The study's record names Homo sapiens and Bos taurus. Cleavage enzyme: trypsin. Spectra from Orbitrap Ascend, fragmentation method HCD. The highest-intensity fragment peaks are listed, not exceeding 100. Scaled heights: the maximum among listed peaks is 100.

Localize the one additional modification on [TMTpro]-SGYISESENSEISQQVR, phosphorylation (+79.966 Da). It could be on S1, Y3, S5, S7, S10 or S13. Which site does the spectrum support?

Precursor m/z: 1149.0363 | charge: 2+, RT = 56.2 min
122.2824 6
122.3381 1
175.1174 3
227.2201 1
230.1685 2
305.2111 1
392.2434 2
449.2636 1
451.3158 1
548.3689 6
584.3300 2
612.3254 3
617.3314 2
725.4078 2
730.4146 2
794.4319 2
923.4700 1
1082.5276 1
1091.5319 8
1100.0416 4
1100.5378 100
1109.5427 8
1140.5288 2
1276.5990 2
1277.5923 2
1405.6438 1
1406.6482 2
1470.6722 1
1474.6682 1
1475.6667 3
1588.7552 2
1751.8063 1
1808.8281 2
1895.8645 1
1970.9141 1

The site that agrees with b_3 at 612.3254 and b_4 at 725.4078 is S5 and not Y3. y_11 at 1276.5990 and y_12 at 1405.6438 can be matched with the modification on S5, but not with it on S7. Take b_1 at 392.2434, b_3 at 612.3254 and b_4 at 725.4078: this evidence fits S5 and not S1. The modification is assigned to S5: [TMTpro]-SGYIS[Phospho]ESENSEISQQVR.

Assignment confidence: strong
Identified fragments: 175.1174 [y_1], 305.2111 [tag ion], 392.2434 [b_1], 449.2636 [b_2], 584.3300 [a_3], 612.3254 [b_3], 617.3314 [y_5], 725.4078 [b_4], 730.4146 [y_6], 794.4319 [b_5-H3PO4], 923.4700 [b_6-H3PO4], 1100.0416 [precursor-H3PO4(2+)], 1276.5990 [y_11], 1277.5923 [y_11 iso1], 1405.6438 [y_12], 1406.6482 [y_12 iso1], 1474.6682 [y_13-H3PO4]